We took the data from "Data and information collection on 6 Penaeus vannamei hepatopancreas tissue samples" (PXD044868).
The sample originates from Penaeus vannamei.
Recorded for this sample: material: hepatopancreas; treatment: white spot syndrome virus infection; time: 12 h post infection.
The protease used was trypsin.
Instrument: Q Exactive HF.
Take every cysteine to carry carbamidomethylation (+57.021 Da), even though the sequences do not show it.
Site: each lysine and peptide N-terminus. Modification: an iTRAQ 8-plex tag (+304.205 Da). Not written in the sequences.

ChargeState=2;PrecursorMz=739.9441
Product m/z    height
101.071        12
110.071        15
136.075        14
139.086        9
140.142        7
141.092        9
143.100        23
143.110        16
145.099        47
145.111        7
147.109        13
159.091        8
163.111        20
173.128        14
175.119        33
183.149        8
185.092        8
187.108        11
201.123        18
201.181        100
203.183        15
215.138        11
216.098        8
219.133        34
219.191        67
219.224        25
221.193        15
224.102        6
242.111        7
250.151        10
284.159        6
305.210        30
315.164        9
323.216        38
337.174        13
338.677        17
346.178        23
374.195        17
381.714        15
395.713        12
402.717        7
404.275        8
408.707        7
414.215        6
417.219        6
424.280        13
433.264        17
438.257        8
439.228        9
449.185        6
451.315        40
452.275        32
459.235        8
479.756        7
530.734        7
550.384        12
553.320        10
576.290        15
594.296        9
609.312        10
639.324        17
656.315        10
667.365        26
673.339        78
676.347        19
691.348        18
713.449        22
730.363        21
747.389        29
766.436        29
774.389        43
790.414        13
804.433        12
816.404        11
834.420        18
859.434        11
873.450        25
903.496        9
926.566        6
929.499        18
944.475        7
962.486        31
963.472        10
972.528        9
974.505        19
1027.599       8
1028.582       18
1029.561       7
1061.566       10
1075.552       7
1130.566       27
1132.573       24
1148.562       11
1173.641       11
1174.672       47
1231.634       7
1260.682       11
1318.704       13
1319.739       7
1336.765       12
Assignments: y1+ +K at 451.315, y2+ +V at 550.384, y3+ +Y at 713.449, y5+ +NV at 926.566, y6+ +T at 1027.599, b1+ +F at 452.275, b2+ +T at 553.320, b3+ +N at 667.365, b4+ +V at 766.436, b5+ +Y at 929.499, b6+ +V at 1028.582, a1+ at 424.280, Y immonium at 136.075, intact tag at 305.210
Peptide: FTNVYVK
Chance of being right: 0.90
Modifications: only the fixed ones
Molecular formula: C56[13C]14H111N15[15N]2O17
Calculated monoisotopic mass: 1477.8754 Da
Precursor mass error: -1.2 ppm